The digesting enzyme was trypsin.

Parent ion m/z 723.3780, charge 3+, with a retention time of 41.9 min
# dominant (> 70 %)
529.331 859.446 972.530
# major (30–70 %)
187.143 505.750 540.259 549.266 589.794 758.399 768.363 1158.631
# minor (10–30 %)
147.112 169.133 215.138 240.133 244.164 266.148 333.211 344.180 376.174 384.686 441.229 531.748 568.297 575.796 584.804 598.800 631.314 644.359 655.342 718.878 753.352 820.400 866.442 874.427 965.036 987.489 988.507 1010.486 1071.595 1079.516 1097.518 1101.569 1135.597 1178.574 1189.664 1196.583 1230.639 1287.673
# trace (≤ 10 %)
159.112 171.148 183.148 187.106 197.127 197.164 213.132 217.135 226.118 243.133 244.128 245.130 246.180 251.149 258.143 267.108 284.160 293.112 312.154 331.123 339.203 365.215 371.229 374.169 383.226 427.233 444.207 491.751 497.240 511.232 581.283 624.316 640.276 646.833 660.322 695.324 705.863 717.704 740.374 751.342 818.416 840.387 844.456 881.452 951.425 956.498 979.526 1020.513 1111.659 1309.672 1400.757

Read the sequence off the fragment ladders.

The uncharged mass of the precursor at m/z 723.3780 (3+) is 2167.112 Da.

y ions read from the C-terminal end; the starting point is water plus a proton (19.018):
y1 147.112: +128.094 = K
y2 246.180: +99.068 = V
y3 333.211: +87.031 = S
y5 529.331: +196.120 = possibly P + V (order not shown)
y6 644.359: +115.028 = D
y7 758.399: +114.040 = N
y8 859.446: +101.047 = T
y9 972.530: +113.084 = L/I
y10 1071.595: +99.065 = V
y11 1158.631: +87.036 = S
y12 1287.673: +129.042 = E
y13 1400.757: +113.084 = L/I
Last y ion to whole peptide (MH+): 767.36 = a stretch that the mass alone does not identify

b series, N-terminal residue first, counted from a proton (1.007):
b2 258.143: +257.136 = possibly A + W, or E + K, or R + T (order not shown)
b3 371.229: +113.086 = L/I
b5 631.314: +260.085 = possibly E + M (order not shown)
b6 768.363: +137.049 = H
b7 881.452: +113.089 = L/I
b8 1010.486: +129.034 = E
b9 1097.518: +87.032 = S
b10 1196.583: +99.065 = V
b11 1309.672: +113.089 = L/I

So far the sequence reads {257.136}L{260.085}HLESVLTND{196.120}SVK, with masses in place of the unread parts. L = Leu or Ile.

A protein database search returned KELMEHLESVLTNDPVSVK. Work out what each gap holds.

The gap of 257.136 is KE, calculated 257.138.
The gap of 260.085 is ME, calculated 260.083.
The gap of 196.120 is PV, calculated 196.121.
Whole peptide: calculated 2167.119 Da, measured 2167.112.

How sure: 99%
Marked peaks:
y1: 147.112
int. SV-CO: 159.112
int. PV-CO: 169.133
int. SV: 187.106
int. LT-CO: 187.143
int. PV: 197.127
int. LT: 215.138
int. LM-CO: 217.135
b2-H2O: 240.133
int. EL: 243.133
int. LM: 245.130
y2: 246.180
int. HL: 251.149
b2: 258.143
int. PVS-H2O: 266.148
int. EH: 267.108
int. PVS: 284.160
int. DPV: 312.154
int. TND: 331.123
y3: 333.211
b3: 371.229
int. ELM: 374.169
b6-NH3 2+: 376.174
int. PVSV: 383.226
b6 2+: 384.686
b7 2+: 441.229
int. LTND: 444.207
b8-NH3 2+: 497.240
b8 2+: 505.750
int. LMEH: 511.232
y5: 529.331
b9-H2O 2+: 540.259
b9 2+: 549.266
b10-H2O 2+: 589.794
b10 2+: 598.800
b5: 631.314
y6: 644.359
b11-NH3 2+: 646.833
b11 2+: 655.342
b12 2+: 705.863
precursor-NH3 3+: 717.704
a6: 740.374
b6-NH3: 751.342
y7: 758.399
b6: 768.363
b14 2+: 820.400
y8: 859.446
b7: 881.452
y9: 972.530
b8: 1010.486
y18 2+: 1020.513
y10: 1071.595
b9-H2O: 1079.516
b9: 1097.518
y11: 1158.631
b10-H2O: 1178.574
b10: 1196.583
y12: 1287.673
b11: 1309.672
y13: 1400.757